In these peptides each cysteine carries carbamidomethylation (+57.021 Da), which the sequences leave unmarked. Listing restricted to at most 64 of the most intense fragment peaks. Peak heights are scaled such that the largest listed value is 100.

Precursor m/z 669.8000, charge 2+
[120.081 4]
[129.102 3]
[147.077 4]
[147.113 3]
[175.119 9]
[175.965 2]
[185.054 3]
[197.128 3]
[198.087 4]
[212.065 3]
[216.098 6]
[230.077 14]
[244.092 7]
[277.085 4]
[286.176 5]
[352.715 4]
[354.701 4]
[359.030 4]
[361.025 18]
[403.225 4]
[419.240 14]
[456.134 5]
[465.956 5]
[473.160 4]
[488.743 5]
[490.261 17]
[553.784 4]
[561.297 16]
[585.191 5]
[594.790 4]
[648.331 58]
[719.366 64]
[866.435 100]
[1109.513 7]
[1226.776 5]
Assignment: DNNQ[Deamidated]FASASLDR
Assignment confidence: tentative
Other contenders: DNN[Deamidated]QFASASLDR, tentative
Source protein: Coatomer subunit beta' (COPB2, P35606)
Protein positions: 154-165
Measured neutral mass: 1337.585 Da
Identified fragments for the first candidate:
120.081	imm(F)
175.119	y1
212.065	b2-H2O
216.098	int. NQ[Deamidated]-CO
230.077	b2
244.092	int. NQ[Deamidated]
403.225	y3
456.134	b4-NH3
473.160	b4
490.261	y4
561.297	y5
648.331	y6
719.366	y7
866.435	y8
1109.513	y10

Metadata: The biological material was derived from Homo sapiens. The sample: run type: fraction series; strain: HEK293; material: cells; fraction: 02. Digestion enzyme: trypsin. Precursor fragmentation: HCD.